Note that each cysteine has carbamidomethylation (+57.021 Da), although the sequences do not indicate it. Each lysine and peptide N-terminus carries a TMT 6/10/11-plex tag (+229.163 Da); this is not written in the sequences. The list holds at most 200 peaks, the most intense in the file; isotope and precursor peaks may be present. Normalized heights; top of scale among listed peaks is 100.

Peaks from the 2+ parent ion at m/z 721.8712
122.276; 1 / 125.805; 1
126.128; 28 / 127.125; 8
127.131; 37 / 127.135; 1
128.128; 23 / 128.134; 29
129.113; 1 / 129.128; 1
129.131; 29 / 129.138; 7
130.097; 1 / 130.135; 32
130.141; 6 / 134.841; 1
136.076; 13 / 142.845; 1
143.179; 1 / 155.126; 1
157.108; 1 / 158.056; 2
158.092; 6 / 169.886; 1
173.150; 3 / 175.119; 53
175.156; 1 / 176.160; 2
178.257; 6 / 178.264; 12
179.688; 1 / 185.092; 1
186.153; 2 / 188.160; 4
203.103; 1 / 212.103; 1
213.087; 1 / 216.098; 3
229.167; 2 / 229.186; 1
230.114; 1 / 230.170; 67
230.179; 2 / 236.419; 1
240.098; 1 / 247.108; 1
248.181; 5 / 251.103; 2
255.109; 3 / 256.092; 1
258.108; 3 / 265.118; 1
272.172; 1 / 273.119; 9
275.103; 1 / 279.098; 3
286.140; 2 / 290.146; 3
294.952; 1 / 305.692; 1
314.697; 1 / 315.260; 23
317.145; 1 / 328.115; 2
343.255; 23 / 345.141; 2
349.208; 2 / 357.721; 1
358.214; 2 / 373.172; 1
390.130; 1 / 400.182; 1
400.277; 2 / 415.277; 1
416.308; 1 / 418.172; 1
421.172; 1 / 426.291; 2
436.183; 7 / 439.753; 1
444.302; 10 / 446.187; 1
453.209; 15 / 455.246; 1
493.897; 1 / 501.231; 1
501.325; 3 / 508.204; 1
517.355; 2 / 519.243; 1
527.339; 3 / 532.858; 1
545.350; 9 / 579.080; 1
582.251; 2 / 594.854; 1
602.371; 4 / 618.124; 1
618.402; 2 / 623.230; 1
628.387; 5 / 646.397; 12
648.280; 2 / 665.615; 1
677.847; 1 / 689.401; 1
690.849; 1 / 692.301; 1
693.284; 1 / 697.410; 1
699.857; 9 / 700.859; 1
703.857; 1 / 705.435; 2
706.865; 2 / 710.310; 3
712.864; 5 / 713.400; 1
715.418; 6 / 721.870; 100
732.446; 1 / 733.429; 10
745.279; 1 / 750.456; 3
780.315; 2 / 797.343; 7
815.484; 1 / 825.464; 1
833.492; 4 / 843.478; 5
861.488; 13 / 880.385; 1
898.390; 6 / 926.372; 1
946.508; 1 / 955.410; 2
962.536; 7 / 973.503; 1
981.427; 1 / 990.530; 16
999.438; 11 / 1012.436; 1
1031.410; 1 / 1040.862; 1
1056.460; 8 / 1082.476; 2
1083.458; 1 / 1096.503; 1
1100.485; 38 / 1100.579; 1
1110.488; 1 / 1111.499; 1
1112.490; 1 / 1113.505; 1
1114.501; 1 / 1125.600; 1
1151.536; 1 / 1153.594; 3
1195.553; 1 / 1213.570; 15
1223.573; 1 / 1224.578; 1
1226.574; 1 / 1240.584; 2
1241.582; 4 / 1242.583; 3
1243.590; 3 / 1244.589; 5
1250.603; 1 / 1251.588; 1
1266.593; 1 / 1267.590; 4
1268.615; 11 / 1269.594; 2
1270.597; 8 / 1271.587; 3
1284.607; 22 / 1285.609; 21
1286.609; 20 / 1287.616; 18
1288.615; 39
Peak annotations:
175.119	y1 +R
290.146	y2 +D
453.209	y3 +Y
582.251	y4 +E
710.310	y5 +Q
797.343	y6 +S
898.390	y7 +T
999.438	y8 +T
1100.485	y9 +T
343.255	b1 +I
444.302	b2 +T
545.350	b3 +T
646.397	b4 +T
733.429	b5 +S
861.488	b6 +Q
990.530	b7 +E
1153.594	b8 +Y
1268.615	b9 +D
157.108	y1-H2O
158.092	y1-NH3
273.119	y2-NH3
436.183	y3-NH3
692.301	y5-H2O
693.284	y5-NH3
780.315	y6-NH3
880.385	y7-H2O
981.427	y8-H2O
1082.476	y9-H2O
1083.458	y9-NH3
426.291	b2-H2O
527.339	b3-H2O
628.387	b4-H2O
715.418	b5-H2O
843.478	b6-H2O
973.503	b7-NH3
1250.603	b9-H2O
1251.588	b9-NH3
315.260	a1
416.308	a2
517.355	a3
618.402	a4
705.435	a5
833.492	a6
962.536	a7
1125.600	a8
712.864	parent-H2O^2+
721.870	parent^2+
185.092	internal TT-H2O
203.103	internal TT
216.098	internal SQ
230.114	internal QE-CO
240.098	internal QE-H2O
251.103	internal YD-CO
258.108	internal QE
279.098	internal YD
317.145	internal TSQ
345.141	internal SQE
421.172	internal QEY
446.187	internal TSQE
508.204	internal SQEY
129.113	imm R
136.076	imm Y
230.170	cleaved tag
126.128	reporter ion
127.125	reporter ion
127.131	reporter ion
127.135	reporter ion
128.128	reporter ion
128.134	reporter ion
129.128	reporter ion
129.131	reporter ion
129.138	reporter ion
130.135	reporter ion
130.141	reporter ion
Candidates, best first:
1. ITTTSQEYDR [0.99]
Mods: only the fixed ones; Formula: C58[13C]4H100N15[15N]O23; Precursor error: +1.8 ppm; Explained intensity: 70%; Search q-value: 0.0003; Neutral mass: 1441.728 Da

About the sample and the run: Biological source: Cricetulus griseus. Sample details: tmt channels: CHO-K1-IgG cells, CHL-YN-IgG cells, lung tissue (triplicates); fraction: 23. The digestion used trypsin. Instrument = Orbitrap Fusion Lumos; fragmentation = HCD.